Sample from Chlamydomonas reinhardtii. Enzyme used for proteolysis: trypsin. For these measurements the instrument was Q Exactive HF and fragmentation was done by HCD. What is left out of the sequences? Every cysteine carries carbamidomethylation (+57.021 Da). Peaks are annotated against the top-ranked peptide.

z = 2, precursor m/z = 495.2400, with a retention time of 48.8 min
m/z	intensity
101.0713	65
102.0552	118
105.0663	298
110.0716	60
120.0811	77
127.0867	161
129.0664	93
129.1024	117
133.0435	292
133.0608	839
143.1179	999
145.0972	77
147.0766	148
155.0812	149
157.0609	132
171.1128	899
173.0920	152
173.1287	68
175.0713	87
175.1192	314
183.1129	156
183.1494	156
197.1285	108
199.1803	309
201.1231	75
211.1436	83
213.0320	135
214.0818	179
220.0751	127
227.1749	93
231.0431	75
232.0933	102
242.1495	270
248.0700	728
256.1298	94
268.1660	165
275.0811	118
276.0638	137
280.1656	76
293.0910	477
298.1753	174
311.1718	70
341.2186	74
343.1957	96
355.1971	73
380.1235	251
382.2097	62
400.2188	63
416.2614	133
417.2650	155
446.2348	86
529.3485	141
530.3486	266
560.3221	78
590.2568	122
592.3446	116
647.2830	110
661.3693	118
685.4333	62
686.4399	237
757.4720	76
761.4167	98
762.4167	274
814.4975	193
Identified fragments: 133.0608 is y1 | 293.0910 is y2 | 380.1235 is y3 | 590.2568 is y5 | 647.2830 is y6 | 171.1128 is b2 | 242.1495 is b3 | 343.1957 is b4 | 400.2188 is b5 | 275.0811 is y2-H2O | 276.0638 is y2-NH3 | 382.2097 is b5-H2O | 592.3446 is b7-H2O | 143.1179 is a2 | 256.1298 is internal TGP | 268.1660 is internal GPL | 280.1656 is internal PLS-H2O | 298.1753 is internal PLS | 355.1971 is internal GPLS | 133.0435 is C(cam) immonium
Candidate: GLATGPLSCN
Posterior probability: 99%
Modified residues: only the fixed ones | Calculated monoisotopic mass: 988.4648 Da | Precursor error: +0.7 ppm | Share of listed intensity explained: 46% | Bonds covered: 7 of 9 | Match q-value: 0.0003 | Peptide ends: one end was not made by the enzyme | Residues the ladder does not order: G1-L2, P6-L7